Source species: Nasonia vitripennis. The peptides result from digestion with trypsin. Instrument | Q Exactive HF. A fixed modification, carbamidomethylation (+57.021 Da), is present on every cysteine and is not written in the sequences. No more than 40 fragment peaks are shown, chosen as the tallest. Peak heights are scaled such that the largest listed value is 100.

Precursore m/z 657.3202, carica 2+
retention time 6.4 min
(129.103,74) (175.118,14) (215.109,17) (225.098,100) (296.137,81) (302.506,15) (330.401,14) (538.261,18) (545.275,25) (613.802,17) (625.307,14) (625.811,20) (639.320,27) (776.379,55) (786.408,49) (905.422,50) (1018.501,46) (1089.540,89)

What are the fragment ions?
175.118 → y1
639.320 → y5
776.379 → y6
905.422 → y7
1018.501 → y8
1089.540 → y9
545.275 → y9++
613.802 → y10++
225.098 → b2
296.137 → b3
538.261 → b5

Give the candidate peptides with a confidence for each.
SHAIEHHETPR
Conf.: very strong
Other contenders: n/a

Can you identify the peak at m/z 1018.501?
The signal at m/z 1018.501 corresponds to y8, namely the last 8 residues (IEHHETPR), charge 1+.

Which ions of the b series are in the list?
b2, b3 and b5.

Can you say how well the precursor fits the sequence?
The calculated m/z equals 657.3209; accordingly, the error equals -1.1 ppm.